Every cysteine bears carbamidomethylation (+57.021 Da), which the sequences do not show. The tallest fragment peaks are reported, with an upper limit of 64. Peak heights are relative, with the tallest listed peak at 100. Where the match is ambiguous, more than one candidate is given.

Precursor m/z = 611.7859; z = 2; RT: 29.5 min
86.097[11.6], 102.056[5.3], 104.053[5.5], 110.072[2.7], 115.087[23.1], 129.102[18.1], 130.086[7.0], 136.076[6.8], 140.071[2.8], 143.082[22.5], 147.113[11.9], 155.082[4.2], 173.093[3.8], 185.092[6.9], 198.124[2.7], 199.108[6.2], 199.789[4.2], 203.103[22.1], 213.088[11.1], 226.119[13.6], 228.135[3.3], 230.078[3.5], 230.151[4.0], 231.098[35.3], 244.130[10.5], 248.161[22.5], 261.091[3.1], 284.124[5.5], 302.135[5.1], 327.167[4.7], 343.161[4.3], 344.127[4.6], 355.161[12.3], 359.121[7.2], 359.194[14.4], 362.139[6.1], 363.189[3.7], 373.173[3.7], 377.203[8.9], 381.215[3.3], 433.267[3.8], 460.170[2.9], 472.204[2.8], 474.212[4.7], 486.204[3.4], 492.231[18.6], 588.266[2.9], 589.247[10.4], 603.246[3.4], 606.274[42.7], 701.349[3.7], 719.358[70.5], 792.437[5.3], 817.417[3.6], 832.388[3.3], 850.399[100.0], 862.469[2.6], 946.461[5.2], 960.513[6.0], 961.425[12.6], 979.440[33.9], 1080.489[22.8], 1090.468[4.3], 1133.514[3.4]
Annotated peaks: imm. L/I 86.097, imm. E 102.056, imm. M 104.053, a2 115.087, y1-H2O 129.102, y1-NH3 130.086, b2 143.082, y1 147.113, int. AT-H2O 155.082, int. AT 173.093, int. TE-CO 203.103, int. TE-H2O 213.088, b3-H2O 226.119, int. LN 228.135, int. ND 230.078, y2-H2O 230.151, int. TE 231.098, b3 244.130, y2 248.161, int. EM 261.091, int. ATE-H2O 284.124, int. ATE 302.135, int. LND 343.161, int. TEM-H2O 344.127, b4-H2O 355.161, int. NDE 359.121, y3-H2O 359.194, int. TEM 362.139, b4 373.173, y3 377.203, int. NDET 460.170, int. LNDE 472.204, b5-H2O 486.204, y4 492.231, y5-H2O 588.266, y5-NH3 589.247, y5 606.274, y6-H2O 701.349, y6 719.358, y7-H2O 832.388, y7 850.399, y8-H2O 961.425, y8 979.440, y9 1080.489, y10-H2O 1133.514
Ranking:
1. AATEMLNDETK - almost certain, 99%
Error: +2.1 ppm; Explained intensity: 89%; Backbone bonds with an ion: 9 of 10

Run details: Proteolysis: trypsin. For these measurements the instrument was Q Exactive.